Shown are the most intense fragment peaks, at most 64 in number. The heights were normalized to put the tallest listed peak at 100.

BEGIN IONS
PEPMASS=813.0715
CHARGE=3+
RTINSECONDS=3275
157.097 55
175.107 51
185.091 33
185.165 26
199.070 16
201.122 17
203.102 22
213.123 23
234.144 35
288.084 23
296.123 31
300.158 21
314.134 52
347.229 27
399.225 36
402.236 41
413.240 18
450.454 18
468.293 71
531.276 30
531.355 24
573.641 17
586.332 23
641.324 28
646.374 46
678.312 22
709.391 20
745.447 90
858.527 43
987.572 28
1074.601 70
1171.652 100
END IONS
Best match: TTGDDVKEFGSEPSEIVDALLSK
Est. probability: 90%
Modified residues: none
Precursor error: +0.8 ppm
Explained intensity: 66%
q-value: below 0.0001
Taxon: Saccharomyces cerevisiae
Measured neutral mass: 2436.193 Da
Order taken from the database: G3-E12, A19-L20, S22-K23
Explained peaks:
- 234.144: y2
- 347.229: y3
- 531.355: y5
- 646.374: y6
- 745.447: y7
- 858.527: y8
- 987.572: y9
- 1074.601: y10
- 1171.652: y11
- 586.332: y11++
- 203.102: b2
- 185.091: b2-H2O
- 175.107: a2
- 201.122: LS internal
- 288.084: GDD internal
- 296.123: SEP-H2O internal
- 314.134: SEP internal
- 399.225: IVDA internal
- 413.240: DALL internal

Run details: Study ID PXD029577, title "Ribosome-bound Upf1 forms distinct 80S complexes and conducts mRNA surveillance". Sample species: Saccharomyces cerevisiae. Sample details: method: Orbitrap Fusion Lumos, C-terminal FLAG tag dataset. Proteins were proteolysed with trypsin.